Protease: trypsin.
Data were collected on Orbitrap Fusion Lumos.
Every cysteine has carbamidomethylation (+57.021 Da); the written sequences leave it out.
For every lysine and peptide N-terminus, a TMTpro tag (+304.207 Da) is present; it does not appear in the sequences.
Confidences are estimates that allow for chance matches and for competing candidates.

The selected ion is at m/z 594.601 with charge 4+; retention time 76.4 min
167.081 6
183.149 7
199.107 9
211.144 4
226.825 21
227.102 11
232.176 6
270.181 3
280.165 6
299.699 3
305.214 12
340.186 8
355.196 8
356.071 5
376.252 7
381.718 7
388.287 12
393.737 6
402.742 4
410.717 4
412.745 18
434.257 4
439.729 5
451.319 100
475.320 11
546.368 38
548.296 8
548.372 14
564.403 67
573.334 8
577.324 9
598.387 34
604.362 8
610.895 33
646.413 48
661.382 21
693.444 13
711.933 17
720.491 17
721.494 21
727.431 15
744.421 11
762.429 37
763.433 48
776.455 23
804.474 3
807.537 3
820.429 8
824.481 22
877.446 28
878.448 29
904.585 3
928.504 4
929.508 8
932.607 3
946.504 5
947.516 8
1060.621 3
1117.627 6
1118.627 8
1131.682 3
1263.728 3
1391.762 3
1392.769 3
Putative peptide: AVALKEAMEPEFK
Assignment confidence: secure
Molecular formula: C90[13C]21H182N18[15N]6O29S
Calculated monoisotopic mass: 2374.3752 Da
Bond coverage: 9 of 12
Observed mass: 2374.375 Da
Stretches of unproven order: A3-E6
Identified fragments:
y1 451.319
b7++ 646.413
y2 598.387
b6++ 610.895
b9++ 776.455
y4 824.481
y4++ 412.745
b8++ 711.933
y3 727.431
intact tag 305.214
b2 475.320
b1 376.252
y2++ 299.699